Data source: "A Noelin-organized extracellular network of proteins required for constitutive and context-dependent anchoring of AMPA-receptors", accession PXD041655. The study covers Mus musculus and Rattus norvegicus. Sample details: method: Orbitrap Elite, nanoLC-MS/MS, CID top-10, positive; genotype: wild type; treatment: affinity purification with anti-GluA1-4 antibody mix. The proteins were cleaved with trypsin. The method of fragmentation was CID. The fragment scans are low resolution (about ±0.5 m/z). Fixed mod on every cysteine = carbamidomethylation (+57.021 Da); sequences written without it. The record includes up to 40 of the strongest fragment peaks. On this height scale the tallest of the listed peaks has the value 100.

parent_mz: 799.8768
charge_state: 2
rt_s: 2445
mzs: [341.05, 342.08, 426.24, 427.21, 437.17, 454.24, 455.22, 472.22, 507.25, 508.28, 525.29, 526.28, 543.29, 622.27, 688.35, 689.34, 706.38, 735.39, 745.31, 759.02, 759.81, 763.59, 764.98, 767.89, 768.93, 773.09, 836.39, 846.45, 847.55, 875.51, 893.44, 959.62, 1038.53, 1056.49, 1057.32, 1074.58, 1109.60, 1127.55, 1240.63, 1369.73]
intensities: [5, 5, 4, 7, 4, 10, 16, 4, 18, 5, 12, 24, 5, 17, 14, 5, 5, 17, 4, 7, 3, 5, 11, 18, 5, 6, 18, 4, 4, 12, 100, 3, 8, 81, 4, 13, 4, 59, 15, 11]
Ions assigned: 341.05 -> b(3)-H2O, 454.24 -> b(4)-H2O, 455.22 -> b(4)-NH3, 472.22 -> b(4), 507.25 -> y(5), 508.28 -> y(5) isotope, 525.29 -> b(5)-H2O, 526.28 -> b(5)-NH3, 543.29 -> b(5), 622.27 -> y(6), 688.35 -> b(6)-H2O, 706.38 -> b(6), 735.39 -> y(7), 745.31 -> b(7)-H2O, 836.39 -> y(8), 846.45 -> b(8)-H2O, 875.51 -> y(9)-H2O, 893.44 -> y(9), 959.62 -> b(9)-H2O, 1038.53 -> y(10)-H2O, 1056.49 -> y(10), 1057.32 -> y(10) isotope, 1074.58 -> b(10)-H2O, 1109.60 -> y(11)-H2O, 1127.55 -> y(11), 1240.63 -> y(12), 1369.73 -> y(13)
Leading candidate: QTEIAYGTLDS(fo)GSTK
Assignment confidence: 0.35
Next best: QTEIAYGTLDSGS(fo)TK 0.35; QTEIAYGTLDSGST(fo)K 0.15
Precursor neutral mass: 1597.739 Da